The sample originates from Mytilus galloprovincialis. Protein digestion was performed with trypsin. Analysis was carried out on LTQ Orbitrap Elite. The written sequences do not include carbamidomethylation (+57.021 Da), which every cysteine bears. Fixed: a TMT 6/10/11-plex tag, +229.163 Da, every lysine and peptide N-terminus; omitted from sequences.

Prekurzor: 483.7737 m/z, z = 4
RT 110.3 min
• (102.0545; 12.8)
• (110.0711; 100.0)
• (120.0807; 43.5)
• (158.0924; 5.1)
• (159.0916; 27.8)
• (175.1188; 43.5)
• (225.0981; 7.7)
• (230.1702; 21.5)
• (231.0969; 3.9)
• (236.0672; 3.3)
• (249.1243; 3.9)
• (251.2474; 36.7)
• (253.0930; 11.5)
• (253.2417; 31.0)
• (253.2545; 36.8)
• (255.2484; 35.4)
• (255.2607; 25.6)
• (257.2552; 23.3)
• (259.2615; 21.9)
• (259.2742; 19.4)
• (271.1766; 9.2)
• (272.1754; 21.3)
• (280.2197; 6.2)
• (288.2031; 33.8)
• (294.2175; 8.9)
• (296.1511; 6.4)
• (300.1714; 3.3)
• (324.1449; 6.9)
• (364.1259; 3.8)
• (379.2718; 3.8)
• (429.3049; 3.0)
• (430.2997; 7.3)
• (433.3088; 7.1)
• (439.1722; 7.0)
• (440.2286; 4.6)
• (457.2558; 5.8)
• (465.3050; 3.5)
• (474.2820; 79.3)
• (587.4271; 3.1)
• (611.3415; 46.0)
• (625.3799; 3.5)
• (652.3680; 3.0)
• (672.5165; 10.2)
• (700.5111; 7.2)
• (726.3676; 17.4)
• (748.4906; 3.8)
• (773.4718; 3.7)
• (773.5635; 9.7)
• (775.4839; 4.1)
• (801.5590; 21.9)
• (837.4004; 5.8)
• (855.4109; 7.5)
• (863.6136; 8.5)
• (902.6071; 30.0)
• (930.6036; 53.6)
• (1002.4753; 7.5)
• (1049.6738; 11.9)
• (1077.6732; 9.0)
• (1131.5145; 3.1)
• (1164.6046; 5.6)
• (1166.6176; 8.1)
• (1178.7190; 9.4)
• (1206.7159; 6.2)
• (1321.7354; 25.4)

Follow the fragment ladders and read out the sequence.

In neutral form, the 4+ precursor at m/z 483.7737 has a mass of 1931.066 Da.

y series, read from the C-terminus, beginning at water plus a proton (19.018):
y1 175.1188: +156.1010 = R
y2 288.2031: +113.0843 = L/I
y3 474.2820: +186.0789 = W
y4 611.3415: +137.0595 = H
y5 726.3676: +115.0261 = D
y6 855.4109: +129.0433 = E
y7 1002.4753: +147.0644 = F
y8 1131.5145: +129.0392 = E
Between the last y ion and the whole peptide (MH+): 800.56 = a stretch that the mass alone does not identify

With a proton (1.007) as the starting point, the b ladder from the N-terminus reads:
b1 587.4271: +586.4198 = K(+229.16) with the terminal +229.16
b2 700.5111: +113.0840 = L/I
b3 801.5590: +101.0479 = T
b4 930.6036: +129.0446 = E
b5 1077.6732: +147.0696 = F
b6 1206.7159: +129.0427 = E
b7 1321.7354: +115.0195 = D

The matching peptide is KITEFEDHWIR; 1931.067 Da is its calculated mass. The masses do not tell L from I, so that choice is not read from the ladders.

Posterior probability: 0.99
Annotated peaks: 102.0545 (imm(E)), 110.0711 (imm(H)), 120.0807 (imm(F)), 158.0924 (y1-NH3), 159.0916 (imm(W)), 175.1188 (y1), 225.0981 (internal-DH-CO), 230.1702 (intact tag), 231.0969 (internal-TE), 253.0930 (internal-DH), 271.1766 (y2-NH3), 272.1754 (internal-WI-CO), 288.2031 (y2), 294.2175 (b1++), 296.1511 (internal-HW-CO), 300.1714 (internal-WI), 324.1449 (internal-HW), 439.1722 (internal-DHW), 457.2558 (y3-NH3), 474.2820 (y3), 587.4271 (b1), 611.3415 (y4), 652.3680 (b7-H2O++), 672.5165 (a2), 700.5111 (b2), 726.3676 (y5), 773.5635 (a3), 801.5590 (b3), 837.4004 (y6-H2O), 855.4109 (y6), 902.6071 (a4), 930.6036 (b4), 1002.4753 (y7), 1049.6738 (a5), 1077.6732 (b5), 1131.5145 (y8), 1178.7190 (a6), 1206.7159 (b6), 1321.7354 (b7)